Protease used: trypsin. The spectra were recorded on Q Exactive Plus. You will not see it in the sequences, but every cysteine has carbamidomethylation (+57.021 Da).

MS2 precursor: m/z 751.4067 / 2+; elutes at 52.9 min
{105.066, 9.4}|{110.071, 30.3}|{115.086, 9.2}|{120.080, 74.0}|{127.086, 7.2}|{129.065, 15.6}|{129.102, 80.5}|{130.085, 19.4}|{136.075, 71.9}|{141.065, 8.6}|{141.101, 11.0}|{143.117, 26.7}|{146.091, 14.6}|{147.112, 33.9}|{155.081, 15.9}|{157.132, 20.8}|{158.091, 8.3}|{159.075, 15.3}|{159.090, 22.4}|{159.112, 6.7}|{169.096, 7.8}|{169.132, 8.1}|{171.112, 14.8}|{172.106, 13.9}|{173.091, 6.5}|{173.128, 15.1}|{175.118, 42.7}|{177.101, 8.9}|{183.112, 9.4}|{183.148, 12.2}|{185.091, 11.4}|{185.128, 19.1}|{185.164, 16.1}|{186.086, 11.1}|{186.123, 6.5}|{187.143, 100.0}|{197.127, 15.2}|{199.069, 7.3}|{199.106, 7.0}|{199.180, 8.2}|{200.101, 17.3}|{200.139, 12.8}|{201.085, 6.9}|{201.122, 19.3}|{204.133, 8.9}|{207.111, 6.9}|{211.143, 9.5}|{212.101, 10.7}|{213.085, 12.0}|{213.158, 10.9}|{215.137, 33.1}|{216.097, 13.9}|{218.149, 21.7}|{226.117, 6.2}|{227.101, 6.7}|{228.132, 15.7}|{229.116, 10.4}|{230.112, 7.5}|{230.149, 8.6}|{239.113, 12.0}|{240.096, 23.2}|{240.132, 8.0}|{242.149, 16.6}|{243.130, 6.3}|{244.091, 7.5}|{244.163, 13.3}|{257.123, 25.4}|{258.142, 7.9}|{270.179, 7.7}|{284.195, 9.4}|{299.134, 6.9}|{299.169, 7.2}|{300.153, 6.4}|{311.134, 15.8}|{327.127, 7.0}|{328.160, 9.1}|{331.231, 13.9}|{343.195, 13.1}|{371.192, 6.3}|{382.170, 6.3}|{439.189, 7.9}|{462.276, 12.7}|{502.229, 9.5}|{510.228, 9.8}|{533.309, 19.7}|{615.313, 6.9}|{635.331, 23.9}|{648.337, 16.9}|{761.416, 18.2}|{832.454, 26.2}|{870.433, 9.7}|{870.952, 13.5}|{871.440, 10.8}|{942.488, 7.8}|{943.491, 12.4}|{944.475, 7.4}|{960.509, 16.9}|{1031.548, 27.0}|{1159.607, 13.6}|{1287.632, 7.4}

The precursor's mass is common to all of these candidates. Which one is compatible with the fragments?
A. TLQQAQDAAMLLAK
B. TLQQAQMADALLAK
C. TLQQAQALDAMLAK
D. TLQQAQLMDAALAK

C

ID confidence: 0.99
Peak labels: 187.14 (a2), 129.10 (y1-H2O), 147.11 (y1), 215.14 (b2), 1031.55 (y10), 832.45 (y8), 635.33 (y12-H2O(2+)), 218.15 (y2), 533.31 (y5), 130.09 (y1-NH3), 201.12 (y2-NH3), 761.42 (y7), 960.51 (y9), 648.34 (y6), 197.13 (b2-H2O), 331.23 (y3), 1159.61 (y11), 343.20 (b3), 200.14 (y2-H2O), 462.28 (y4), 943.49 (y9-NH3), 328.16 (internal QQA), 300.15 (internal ALD), 371.19 (internal ALDA)